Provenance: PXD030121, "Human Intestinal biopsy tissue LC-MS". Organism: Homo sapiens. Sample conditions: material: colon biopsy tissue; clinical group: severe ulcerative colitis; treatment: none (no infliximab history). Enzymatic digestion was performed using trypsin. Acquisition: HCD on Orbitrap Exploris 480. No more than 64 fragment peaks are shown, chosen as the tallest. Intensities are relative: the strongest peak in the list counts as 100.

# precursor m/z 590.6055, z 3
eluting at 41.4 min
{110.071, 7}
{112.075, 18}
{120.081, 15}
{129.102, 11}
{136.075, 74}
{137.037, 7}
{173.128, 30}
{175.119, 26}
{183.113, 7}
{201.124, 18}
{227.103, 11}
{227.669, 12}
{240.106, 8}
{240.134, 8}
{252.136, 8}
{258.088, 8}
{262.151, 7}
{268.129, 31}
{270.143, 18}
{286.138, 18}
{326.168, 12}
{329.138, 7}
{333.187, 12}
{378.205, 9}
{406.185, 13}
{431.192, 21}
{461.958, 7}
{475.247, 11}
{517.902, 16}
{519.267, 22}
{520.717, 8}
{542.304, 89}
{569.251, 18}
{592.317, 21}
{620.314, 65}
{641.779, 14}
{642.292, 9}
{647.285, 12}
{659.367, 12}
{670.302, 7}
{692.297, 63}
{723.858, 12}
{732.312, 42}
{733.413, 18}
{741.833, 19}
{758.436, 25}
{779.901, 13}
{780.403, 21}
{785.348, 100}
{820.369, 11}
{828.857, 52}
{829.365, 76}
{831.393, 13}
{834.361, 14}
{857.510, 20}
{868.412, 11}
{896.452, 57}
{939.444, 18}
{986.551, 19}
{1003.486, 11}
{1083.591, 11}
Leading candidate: LSSVTAADTAVYYC[Carbamidomethyl]AR plus a sodium ion in place of a proton (+21.982 Da), site not determined, 90%
Identified fragments: 136.075: imm. Y, 173.128: a2, 175.119: y1, 183.113: b2-H2O, 201.124: b2, 270.143: b3-H2O, 406.185: y3, 569.251: y4, 641.779: y11 2+, 692.297: y12 2+, 732.312: y5, 741.833: y13 2+, 785.348: y14 2+, 820.369: y15-NH3 2+, 828.857: y15 2+, 829.365: y15 2+ M+1, 831.393: y6, 868.412: b9, 939.444: b10, 1003.486: y8